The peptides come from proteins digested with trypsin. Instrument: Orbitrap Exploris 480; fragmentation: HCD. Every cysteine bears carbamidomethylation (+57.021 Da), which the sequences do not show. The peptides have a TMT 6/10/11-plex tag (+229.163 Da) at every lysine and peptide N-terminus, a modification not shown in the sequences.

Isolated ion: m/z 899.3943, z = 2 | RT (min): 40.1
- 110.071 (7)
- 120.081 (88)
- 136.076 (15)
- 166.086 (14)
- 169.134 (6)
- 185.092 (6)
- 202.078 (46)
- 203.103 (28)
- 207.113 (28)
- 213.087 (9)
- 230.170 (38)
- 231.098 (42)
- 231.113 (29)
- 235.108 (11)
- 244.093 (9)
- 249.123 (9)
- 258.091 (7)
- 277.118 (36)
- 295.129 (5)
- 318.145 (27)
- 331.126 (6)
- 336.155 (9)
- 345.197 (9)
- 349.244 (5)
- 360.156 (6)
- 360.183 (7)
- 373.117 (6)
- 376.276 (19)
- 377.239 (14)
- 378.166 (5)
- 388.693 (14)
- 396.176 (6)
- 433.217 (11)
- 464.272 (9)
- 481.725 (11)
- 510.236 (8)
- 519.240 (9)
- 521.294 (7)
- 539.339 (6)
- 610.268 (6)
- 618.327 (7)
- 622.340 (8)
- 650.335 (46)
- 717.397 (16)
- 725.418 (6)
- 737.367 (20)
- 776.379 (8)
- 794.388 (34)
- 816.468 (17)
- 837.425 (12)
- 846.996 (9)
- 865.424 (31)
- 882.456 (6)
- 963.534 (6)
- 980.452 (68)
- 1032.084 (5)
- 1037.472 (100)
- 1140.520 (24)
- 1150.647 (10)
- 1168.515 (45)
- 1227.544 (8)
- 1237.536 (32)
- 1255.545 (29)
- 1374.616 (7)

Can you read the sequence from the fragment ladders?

Taking the precursor at m/z 899.3943 with its charge of 2+, we get a neutral mass of 1796.774 Da.

y ladder as read from the C-terminus, with water plus a proton (19.018) as the base:
y1 166.086: +147.068 = F
y2 295.129: +129.043 = E
y3 396.176: +101.047 = T
Difference between MH+ and the last y ion: 1401.61 = a stretch that the mass alone does not identify

b series (read from the N-terminus; start 1.007, a proton):
b1 377.239: +376.232 = F with the terminal +229.16
b2 464.272: +87.033 = S
b3 521.294: +57.022 = G
b4 650.335: +129.041 = E
b5 737.367: +87.032 = S
b6 794.388: +57.021 = G
b7 865.424: +71.036 = A
b8 980.452: +115.028 = D
b9 1037.472: +57.020 = G
b10 1168.515: +131.043 = M
b11 1255.545: +87.030 = S

Across the two ladders, b 1255.545 to the complement of y 396.176: 147.07 = F

The assignment is FSGESGADGMSFTEF, and calculation gives its mass as 1796.777 Da.

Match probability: 0.99
Explained peaks:
120.081	imm. F
166.086	y1
203.103	int TE-CO
207.113	int SF-CO
213.087	int TE-H2O
230.170	tag ion
231.098	int TE
231.113	int FT-H2O
235.108	int SF
244.093	int GAD
249.123	int FT
277.118	y2-H2O
295.129	y2
318.145	int SFT-H2O
331.126	int GESG
336.155	int SFT
349.244	a1
377.239	b1
378.166	y3-H2O
396.176	y3
464.272	b2
521.294	b3
622.340	a4
650.335	b4
737.367	b5
776.379	b6-H2O
794.388	b6
837.425	a7
865.424	b7
980.452	b8
1037.472	b9
1140.520	a10
1168.515	b10
1227.544	a11
1237.536	b11-H2O
1255.545	b11